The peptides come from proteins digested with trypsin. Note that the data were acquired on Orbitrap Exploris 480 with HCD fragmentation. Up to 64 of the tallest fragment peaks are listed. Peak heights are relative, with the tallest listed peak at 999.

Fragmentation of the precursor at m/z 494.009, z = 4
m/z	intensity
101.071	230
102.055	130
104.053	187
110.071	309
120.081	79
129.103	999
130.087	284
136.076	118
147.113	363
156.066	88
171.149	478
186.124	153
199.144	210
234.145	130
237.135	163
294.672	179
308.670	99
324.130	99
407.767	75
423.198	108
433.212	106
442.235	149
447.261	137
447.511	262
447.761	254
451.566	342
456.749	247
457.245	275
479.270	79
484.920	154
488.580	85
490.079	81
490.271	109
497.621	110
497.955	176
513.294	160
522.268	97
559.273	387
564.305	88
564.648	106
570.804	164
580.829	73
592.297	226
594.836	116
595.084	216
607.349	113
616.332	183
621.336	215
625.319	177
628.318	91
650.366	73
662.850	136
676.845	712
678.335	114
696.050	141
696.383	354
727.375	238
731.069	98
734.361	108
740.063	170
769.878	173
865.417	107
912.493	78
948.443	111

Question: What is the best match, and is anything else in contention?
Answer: VVVHADPDDLGKGGHELSK (99%)

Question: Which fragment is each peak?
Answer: {"imm(E)": 102.055, "imm(H)": 110.071, "y1-H2O": 129.103, "y1-NH3": 130.087, "y1": 147.113, "a2": 171.149, "internal GK": 186.124, "b2": 199.144, "y2": 234.145, "internal VH": 237.135, "internal HAD": 324.130, "internal VHAD": 423.198, "y13 3+": 451.566, "y9 2+": 456.749, "y10 2+": 513.294, "y16 3+": 559.273, "y11 2+": 570.804, "y17 3+": 592.297, "b6": 621.336, "y18 3+": 625.319, "y12 2+": 628.318, "y13 2+": 676.845, "y7": 727.375, "y14 2+": 734.361, "y15 2+": 769.878, "y9": 912.493, "b9": 948.443}

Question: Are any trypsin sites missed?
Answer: Missed cleavages: 1; C-terminal to K12.

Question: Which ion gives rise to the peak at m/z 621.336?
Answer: That peak, m/z 621.336, is b6: the first 6 residues (VVVHAD), charge 1+.

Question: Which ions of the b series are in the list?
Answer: b2, b6 and b9.